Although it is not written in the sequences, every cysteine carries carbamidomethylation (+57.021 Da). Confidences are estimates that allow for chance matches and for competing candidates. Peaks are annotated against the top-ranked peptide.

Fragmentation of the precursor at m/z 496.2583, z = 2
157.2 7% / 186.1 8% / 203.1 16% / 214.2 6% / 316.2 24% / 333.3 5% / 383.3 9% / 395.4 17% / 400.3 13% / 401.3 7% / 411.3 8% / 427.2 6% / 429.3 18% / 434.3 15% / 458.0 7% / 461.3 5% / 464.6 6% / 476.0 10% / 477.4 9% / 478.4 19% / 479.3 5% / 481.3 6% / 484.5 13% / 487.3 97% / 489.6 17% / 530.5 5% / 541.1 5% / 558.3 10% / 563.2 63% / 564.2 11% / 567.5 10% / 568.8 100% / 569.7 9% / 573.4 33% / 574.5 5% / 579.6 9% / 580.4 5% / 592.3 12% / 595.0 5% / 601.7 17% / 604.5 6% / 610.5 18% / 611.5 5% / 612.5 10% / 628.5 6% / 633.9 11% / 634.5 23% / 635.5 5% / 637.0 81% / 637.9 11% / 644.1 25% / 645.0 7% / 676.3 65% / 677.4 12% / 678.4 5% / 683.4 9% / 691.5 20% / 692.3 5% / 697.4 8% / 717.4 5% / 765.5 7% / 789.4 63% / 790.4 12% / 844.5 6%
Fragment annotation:
m/z 487.3: parent-H2O(2+)
m/z 676.3: y5
m/z 563.2: y4
m/z 789.4: y6
m/z 316.2: b3
m/z 429.3: b4
m/z 395.4: y6(2+)
m/z 203.1: b2
m/z 434.3: y3
m/z 677.4: y5 M+1
m/z 790.4: y6 M+1
m/z 564.2: y4 M+1
m/z 558.3: b5
m/z 411.3: b4-H2O
m/z 333.3: y2
Top hit: SDLLETWK (prob. 99%)
Molecular formula: C45H70N10O15; Calculated monoisotopic mass: 990.5022 Da; Share of listed intensity explained: 41%; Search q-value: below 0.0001

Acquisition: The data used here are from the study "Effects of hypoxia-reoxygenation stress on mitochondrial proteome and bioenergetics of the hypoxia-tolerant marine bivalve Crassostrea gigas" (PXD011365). The sample was prepared from Magallana gigas. Conditions of this sample: material: gill mitochondria; extract: phosphoprotein-enriched mitochondrial proteins. The enzyme used for digestion was trypsin. Low-resolution MS/MS; allow 0.5 m/z on fragment masses.